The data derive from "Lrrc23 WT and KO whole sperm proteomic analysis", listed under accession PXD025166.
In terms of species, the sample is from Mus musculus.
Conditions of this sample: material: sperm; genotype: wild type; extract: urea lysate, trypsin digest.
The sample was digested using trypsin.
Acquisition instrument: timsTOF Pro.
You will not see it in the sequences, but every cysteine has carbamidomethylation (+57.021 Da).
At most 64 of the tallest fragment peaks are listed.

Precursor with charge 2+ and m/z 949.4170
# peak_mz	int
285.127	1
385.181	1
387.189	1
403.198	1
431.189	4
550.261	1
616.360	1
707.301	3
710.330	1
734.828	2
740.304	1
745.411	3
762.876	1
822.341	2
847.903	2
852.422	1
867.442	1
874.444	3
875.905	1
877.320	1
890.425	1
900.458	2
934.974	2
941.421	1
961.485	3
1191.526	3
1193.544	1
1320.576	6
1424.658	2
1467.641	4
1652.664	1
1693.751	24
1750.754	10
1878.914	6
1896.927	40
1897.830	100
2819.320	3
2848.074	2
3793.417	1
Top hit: FGPEFEDDSEEEQLVK
Conf.: confident, 99%
Calculated mass: 1896.8265 Da
Error: -3.7 ppm
Bonds covered: 11 of 15
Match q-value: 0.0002
Protein match: Adenylate kinase 9 (Ak9, G3UYQ4)
Residues: 1022-1037
Taxon: Mus musculus
Ions assigned: {"616.360": "y_5", "745.411": "y_6", "874.444": "y_7", "961.485": "y_8", "1191.526": "y_10", "1320.576": "y_11", "1467.641": "y_12", "1693.751": "y_14", "1750.754": "y_15", "431.189": "b_4", "707.301": "b_6", "822.341": "b_7", "1652.664": "b_14", "403.198": "a_4", "1897.830": "precursor"}